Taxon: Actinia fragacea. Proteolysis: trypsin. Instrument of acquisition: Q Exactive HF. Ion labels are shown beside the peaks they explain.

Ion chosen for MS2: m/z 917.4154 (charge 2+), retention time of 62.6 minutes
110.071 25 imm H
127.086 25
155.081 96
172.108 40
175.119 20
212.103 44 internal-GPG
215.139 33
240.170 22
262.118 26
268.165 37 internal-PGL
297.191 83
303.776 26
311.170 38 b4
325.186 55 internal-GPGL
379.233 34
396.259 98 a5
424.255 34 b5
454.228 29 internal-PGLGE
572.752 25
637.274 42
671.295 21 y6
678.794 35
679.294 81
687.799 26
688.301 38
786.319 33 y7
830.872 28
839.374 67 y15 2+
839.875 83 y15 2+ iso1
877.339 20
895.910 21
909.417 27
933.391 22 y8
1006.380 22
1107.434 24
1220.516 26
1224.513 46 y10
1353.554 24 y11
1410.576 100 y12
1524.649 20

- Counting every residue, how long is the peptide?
  17 residues long.

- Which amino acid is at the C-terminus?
  Aspartate, written D.

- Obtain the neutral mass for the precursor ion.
  The calculation (m/z − 1.00728) × 2 returns 1832.816 Da.

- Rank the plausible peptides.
  #1 VGPGLGEYQFDHETLGD (0.99)